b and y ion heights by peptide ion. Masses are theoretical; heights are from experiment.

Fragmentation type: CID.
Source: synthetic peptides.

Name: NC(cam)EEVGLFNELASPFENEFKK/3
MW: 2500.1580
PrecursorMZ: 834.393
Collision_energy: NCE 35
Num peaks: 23
275.081 7 b2
276.163 1 y4^2
404.123 5 b3
519.766 4 y8^2
533.166 7 b4
563.282 5 y9^2
598.801 2 y10^2
632.234 5 b5
655.343 2 y11^2
689.256 1 b6
719.864 2 y12^2
776.886 7 y13^2
802.340 3 b7
850.420 17 y14^2
906.962 11 y15^2
935.473 100 y16^2
949.408 1 b8
985.007 46 y17^2
1038.526 5 y8
1049.528 45 y18^2
1125.557 4 y9
1194.065 1 y20^2
1196.595 2 y10

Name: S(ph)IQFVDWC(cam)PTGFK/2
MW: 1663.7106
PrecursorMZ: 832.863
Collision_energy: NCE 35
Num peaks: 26
281.090 2 b2
294.181 5 y2
351.203 3 y3
355.171 1 y6^2
409.148 12 b3
448.210 1 y7^2
452.250 6 y4
505.724 1 y8^2
549.303 32 y5
555.258 2 y9^2
556.217 19 b4
628.792 4 y10^2
655.285 17 b5
692.821 28 y11^2
709.334 39 y6
749.363 2 y12^2
770.312 6 b6
895.413 24 y7
956.391 3 b7
1010.440 100 y8
1109.508 25 y9
1116.422 4 b8
1256.577 27 y10
1314.522 1 b10
1384.635 1 y11
1518.612 2 b12

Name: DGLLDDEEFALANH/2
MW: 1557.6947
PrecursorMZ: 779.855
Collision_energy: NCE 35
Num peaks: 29
270.120 9 y2
286.140 13 b3
341.157 39 y3
399.224 16 b4
401.198 2 y7^2
454.241 47 y4
465.719 9 y8^2
514.251 14 b5
523.233 2 y9^2
525.278 45 y5
580.746 3 y10^2
629.278 12 b6
637.288 17 y11^2
672.346 52 y6
693.830 13 y12^2
722.341 20 y13^2
758.320 31 b7
801.389 28 y7
887.363 22 b8
930.432 31 y8
1034.431 32 b9
1045.458 55 y9
1105.468 32 b10
1160.485 100 y10
1218.552 39 b11
1273.570 28 y11
1289.590 13 b12
1386.654 4 y12
1403.633 10 b13

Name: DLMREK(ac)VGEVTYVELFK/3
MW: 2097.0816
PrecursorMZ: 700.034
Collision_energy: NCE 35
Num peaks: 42
229.118 2 b2
258.634 2 b4^2
294.181 5 y2
360.159 1 b3
399.723 5 y6^2
407.265 7 y3
408.208 7 b6^2
450.247 6 y7^2
457.742 17 b7^2
486.253 7 b8^2
499.781 9 y8^2
516.260 4 b4
536.308 18 y4
550.774 57 b9^2
564.303 7 y9^2
592.814 11 y10^2
600.308 85 b10^2
635.376 43 y5
642.348 13 y11^2
645.302 5 b5
650.832 70 b11^2
727.401 2 y12^2
732.364 15 b12^2
781.898 16 b13^2
791.922 3 y13^2
798.440 63 y6
815.408 17 b6
846.419 12 b14^2
869.972 4 y14^2
899.487 100 y7
902.961 19 b15^2
914.476 33 b7
935.493 15 y15^2
971.498 6 b8
976.495 23 b16^2
992.035 2 y16^2
998.556 22 y8
1100.541 18 b9
1127.598 5 y9
1184.620 18 y10
1199.609 6 b10
1283.688 3 y11

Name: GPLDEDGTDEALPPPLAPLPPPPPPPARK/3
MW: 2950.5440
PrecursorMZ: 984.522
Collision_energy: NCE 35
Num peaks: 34
381.735 2 y7^2
430.261 6 y8^2
478.787 4 y9^2
527.314 31 y10^2
568.357 2 y5
627.262 2 b6
632.382 5 y12^2
665.409 3 y6
667.901 2 y13^2
762.462 4 y7
772.969 2 y15^2
821.496 9 y16^2
859.515 6 y8
870.022 100 y17^2
900.358 2 b9
926.564 9 y18^2
956.568 7 y9
962.083 7 y19^2
1026.604 5 y20^2
1053.620 15 y10
1084.117 7 y21^2
1100.438 2 b11
1134.641 2 y22^2
1163.152 11 y23^2
1213.522 25 b12
1220.665 6 y24^2
1263.757 4 y12
1285.187 5 y25^2
1310.575 2 b13
1342.700 4 y26^2
1399.242 1 y27^2
1617.764 1 b16
1688.801 5 b17
1898.938 7 b19

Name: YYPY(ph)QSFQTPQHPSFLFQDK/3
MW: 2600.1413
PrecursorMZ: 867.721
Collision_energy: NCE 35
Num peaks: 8
672.341 8 y11^2
722.865 4 y12^2
786.894 4 y13^2
903.944 8 y15^2
967.973 4 y16^2
981.504 4 y8
1089.488 8 y17^2
1138.015 100 y18^2

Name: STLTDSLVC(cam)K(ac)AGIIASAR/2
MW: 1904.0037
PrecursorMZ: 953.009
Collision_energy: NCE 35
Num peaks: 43
302.171 5 b3
333.188 19 y3
403.219 4 b4
404.225 29 y4
464.782 2 y9^2
517.309 45 y5
518.246 15 b5
544.798 7 y10^2
574.287 1 b10^2
594.332 13 y11^2
605.278 5 b6
630.393 13 y6
638.316 4 b12^2
650.874 8 y12^2
687.415 71 y7
694.390 6 y13^2
718.362 17 b7
751.400 4 b14^2
751.903 4 y14^2
758.452 43 y8
786.919 42 b15^2
802.427 16 y15^2
817.430 46 b8
858.969 16 y16^2
865.953 6 b17^2
909.493 26 y17^2
928.557 23 y9
977.461 4 b9
1088.588 100 y10
1147.566 15 b10
1187.656 39 y11
1218.604 27 b11
1275.625 10 b12
1300.741 13 y12
1387.773 13 y13
1388.709 44 b13
1501.793 33 b14
1502.800 11 y14
1572.830 10 b15
1603.847 3 y15
1659.862 10 b16
1716.931 2 y16
1730.899 4 b17